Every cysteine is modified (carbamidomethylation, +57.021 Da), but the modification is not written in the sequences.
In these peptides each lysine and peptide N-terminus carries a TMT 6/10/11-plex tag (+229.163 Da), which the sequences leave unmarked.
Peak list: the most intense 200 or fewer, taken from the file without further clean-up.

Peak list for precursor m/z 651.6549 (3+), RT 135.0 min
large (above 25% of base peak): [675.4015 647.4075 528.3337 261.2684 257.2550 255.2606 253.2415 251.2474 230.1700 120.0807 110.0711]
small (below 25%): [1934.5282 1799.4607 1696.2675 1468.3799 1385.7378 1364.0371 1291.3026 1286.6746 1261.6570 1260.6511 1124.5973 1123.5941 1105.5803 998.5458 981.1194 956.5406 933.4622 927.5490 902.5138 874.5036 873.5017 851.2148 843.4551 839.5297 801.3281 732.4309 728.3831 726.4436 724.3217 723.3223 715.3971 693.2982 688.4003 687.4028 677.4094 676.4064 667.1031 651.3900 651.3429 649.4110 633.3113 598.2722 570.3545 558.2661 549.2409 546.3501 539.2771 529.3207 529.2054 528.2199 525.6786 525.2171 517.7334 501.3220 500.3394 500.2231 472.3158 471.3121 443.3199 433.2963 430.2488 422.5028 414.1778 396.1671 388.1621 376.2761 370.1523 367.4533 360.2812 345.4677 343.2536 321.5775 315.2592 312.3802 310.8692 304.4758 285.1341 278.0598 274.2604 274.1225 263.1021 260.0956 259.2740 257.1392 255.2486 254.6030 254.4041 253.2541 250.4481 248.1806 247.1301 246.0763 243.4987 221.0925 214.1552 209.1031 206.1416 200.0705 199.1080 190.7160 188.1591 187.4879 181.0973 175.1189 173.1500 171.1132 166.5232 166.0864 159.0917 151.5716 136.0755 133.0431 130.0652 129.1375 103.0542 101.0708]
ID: LQGFPTYSHHFENF
Probability: 98%
Precursor error: +0.5 ppm | Explained intensity: 48% | Bond coverage: 8 of 13 | Protein: NAD(P)H oxidase (H2O2-forming) (MGAL_10B090349, A0A8B6GX76) | Observed mass: 1951.943 Da | Order taken from the database: P5-T6, Y7-S8, H10-N13
Matched peaks:
  101.0708 imm. Q
  110.0711 imm. H
  120.0807 imm. F
  129.1375 tag reporter
  136.0755 imm. Y
  166.0864 y1
  230.1700 whole tag
  263.1021 y2-17
  315.2592 a1
  343.2536 b1
  370.1523 int(YSH-18)
  388.1621 int(YSH)
  396.1671 int(HFE-18)
  414.1778 int(HFE)
  443.3199 a2
  471.3121 b2
  472.3158 b2 isotope
  500.3394 a3
  525.2171 int(YSHH)
  528.2199 int(HFEN)
  528.3337 b3
  647.4075 a4
  675.4015 b4
  676.4064 b4 isotope
  677.4094 b4 2nd isotope
  693.2982 y5
  723.3223 int(PTYSHH)
  724.3217 int(PTYSHH) isotope
  873.5017 b6
  874.5036 b6 isotope
  1105.5803 b8-18
  1123.5941 b8
  1124.5973 b8 isotope
  1260.6511 b9
  1261.6570 b9 isotope

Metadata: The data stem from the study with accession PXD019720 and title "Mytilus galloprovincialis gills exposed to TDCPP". Organism of origin: Mytilus galloprovincialis. Proteolytic enzyme: trypsin. Mass spectrometer used: LTQ Orbitrap Elite.